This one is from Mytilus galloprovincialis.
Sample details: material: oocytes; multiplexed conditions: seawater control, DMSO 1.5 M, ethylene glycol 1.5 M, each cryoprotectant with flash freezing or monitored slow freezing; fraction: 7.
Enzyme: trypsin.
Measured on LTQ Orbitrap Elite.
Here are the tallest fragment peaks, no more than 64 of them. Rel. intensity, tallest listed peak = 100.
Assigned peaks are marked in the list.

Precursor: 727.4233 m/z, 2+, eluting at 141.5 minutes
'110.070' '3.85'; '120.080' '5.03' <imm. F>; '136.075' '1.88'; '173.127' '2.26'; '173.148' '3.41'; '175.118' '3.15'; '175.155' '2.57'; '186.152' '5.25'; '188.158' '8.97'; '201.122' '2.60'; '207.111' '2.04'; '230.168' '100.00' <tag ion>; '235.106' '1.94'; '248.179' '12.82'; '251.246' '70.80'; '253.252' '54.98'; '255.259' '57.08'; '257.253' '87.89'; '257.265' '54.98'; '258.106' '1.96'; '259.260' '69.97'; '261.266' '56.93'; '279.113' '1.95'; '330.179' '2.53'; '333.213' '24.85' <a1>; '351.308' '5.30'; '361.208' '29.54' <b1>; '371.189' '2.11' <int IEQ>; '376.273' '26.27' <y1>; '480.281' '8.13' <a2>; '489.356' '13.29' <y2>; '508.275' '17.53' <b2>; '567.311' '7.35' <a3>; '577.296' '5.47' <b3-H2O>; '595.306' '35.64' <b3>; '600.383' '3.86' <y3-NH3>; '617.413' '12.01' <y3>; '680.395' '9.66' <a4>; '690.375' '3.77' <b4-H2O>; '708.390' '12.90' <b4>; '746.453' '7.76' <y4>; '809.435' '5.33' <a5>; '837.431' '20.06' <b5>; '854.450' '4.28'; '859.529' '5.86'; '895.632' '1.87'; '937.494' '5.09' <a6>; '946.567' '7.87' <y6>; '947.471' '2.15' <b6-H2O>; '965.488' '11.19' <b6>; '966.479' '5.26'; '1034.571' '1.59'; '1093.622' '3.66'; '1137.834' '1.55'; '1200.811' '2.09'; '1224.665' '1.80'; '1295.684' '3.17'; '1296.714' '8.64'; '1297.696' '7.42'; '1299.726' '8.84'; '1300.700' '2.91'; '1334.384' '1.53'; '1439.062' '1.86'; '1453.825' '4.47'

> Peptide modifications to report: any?
Yep: a TMT 6/10/11-plex tag on the N-terminus and a TMT 6/10/11-plex tag on K8.

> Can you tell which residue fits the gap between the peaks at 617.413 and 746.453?
The spacing comes out at 129.040. That corresponds to glutamate (E), residue mass 129.043.

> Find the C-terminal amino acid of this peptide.
K = lysine.

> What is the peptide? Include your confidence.
- (tmt)-MFSIEQLK(tmt), 99%

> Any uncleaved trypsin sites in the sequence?
No missed sites.

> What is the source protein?
H-type lectin domain-containing protein (MGAL_10B066937, A0A8B6G5E2), residues 28 to 35.

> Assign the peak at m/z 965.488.
Ion b6 is the peak at m/z 965.488: the first 6 residues (MFSIEQ), charge 1+.